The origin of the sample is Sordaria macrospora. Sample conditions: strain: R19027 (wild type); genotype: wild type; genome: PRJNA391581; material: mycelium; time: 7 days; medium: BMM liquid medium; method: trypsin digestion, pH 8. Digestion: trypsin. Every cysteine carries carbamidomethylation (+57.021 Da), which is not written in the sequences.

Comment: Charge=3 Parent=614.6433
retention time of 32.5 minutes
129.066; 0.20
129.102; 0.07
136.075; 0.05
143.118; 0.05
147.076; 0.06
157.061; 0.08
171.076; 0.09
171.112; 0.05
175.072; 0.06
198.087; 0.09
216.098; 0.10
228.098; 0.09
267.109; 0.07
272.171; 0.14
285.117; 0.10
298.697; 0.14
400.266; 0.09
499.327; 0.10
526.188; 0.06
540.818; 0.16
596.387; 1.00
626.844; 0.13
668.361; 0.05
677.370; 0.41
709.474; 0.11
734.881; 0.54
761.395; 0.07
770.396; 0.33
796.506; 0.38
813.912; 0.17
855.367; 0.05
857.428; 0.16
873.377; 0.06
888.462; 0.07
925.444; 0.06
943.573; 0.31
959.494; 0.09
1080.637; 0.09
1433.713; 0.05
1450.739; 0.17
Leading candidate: GASSAN(deam)TGDHFSIPVKPR (99%)
Elemental formula: C79H124N24O27
Bonds covered: 13 of 17
Species: Sordaria macrospora
Precursor neutral mass: 1840.908 Da
Peaks accounted for: 596.387 -> y5 | 734.881 -> y13++ | 677.370 -> y12++ | 796.506 -> y7 | 770.396 -> y14++ | 943.573 -> y8 | 129.066 -> b2 | 813.912 -> y15++ | 1450.739 -> y13-H2O | 540.818 -> y9++ | 857.428 -> y16++ | 272.171 -> y2 | 298.697 -> y5++ | 626.844 -> y11++ | 709.474 -> y6 | 216.098 -> b3 | 285.117 -> b4-H2O | 1080.637 -> y9 | 198.087 -> b3-H2O | 400.266 -> y3 | 157.061 -> int(SS-H2O) | 761.395 -> y14-H2O++ | 175.072 -> int(SS) | 147.076 -> int(SS-CO) | 668.361 -> y12-H2O++